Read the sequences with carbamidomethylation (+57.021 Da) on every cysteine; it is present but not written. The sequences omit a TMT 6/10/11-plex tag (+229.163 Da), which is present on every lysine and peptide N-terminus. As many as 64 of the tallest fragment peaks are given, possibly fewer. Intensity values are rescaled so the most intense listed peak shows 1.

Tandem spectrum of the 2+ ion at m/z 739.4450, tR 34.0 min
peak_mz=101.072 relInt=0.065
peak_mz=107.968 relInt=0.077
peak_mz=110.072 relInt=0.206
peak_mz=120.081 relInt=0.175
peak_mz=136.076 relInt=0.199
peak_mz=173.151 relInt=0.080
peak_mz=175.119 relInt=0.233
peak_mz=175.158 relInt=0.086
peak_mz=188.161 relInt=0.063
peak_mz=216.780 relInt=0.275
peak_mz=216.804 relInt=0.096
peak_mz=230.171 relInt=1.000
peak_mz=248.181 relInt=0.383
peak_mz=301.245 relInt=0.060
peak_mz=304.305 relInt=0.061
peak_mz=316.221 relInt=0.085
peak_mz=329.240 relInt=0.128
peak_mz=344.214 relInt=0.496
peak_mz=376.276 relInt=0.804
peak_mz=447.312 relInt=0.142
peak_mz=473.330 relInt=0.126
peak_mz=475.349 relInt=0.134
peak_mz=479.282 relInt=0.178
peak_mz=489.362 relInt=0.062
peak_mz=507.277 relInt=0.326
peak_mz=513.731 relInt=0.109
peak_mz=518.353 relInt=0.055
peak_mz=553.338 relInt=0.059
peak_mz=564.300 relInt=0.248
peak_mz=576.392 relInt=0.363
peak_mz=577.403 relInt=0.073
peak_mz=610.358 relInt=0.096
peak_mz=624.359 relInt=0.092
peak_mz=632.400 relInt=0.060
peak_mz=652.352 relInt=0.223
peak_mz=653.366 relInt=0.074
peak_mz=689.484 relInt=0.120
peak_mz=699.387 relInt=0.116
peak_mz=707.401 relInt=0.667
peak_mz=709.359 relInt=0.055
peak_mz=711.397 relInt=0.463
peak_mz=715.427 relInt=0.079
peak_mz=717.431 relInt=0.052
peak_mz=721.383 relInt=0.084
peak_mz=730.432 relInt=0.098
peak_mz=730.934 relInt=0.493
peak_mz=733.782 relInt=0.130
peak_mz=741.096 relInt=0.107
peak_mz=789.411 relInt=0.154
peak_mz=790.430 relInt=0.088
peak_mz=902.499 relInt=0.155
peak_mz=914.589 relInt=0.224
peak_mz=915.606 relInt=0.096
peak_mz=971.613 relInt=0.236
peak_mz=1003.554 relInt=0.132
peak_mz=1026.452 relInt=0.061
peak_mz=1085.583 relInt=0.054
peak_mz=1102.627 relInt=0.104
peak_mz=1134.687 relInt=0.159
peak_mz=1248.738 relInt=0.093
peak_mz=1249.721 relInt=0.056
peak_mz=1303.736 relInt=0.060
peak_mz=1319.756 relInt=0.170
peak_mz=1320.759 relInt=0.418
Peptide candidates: {"NYGPQITVK": 0.99}
Modified residues: only the fixed ones; Elemental formula: C62[13C]8H114N14[15N]2O18; Calculated monoisotopic mass: 1476.8706 Da; Explained intensity: 50%; Cleavages seen: 7 of 8; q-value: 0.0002; Order not shown by the fragments: P4-Q5
Annotated peaks:
376.276 y1
475.349 y2
576.392 y3
689.484 y4
914.589 y6
971.613 y7
1134.687 y8
344.214 b1
507.277 b2
564.300 b3
789.411 b5
902.499 b6
1003.554 b7
1102.627 b8
1085.583 b8-NH3
316.221 a1
479.282 a2
730.432 prec-H2O++
730.934 prec-NH3++
101.072 imm(Q)
136.076 imm(Y)
230.171 intact tag

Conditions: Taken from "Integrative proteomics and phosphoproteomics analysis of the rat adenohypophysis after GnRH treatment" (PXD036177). Material from Rattus norvegicus was analysed. Sample conditions: material: adenohypophysis; multiplexed conditions: negative control and GnRH (gonadorelin) treated. enzyme=trypsin. Mass spectrometer: Q Exactive HF. Fragmentation method: HCD.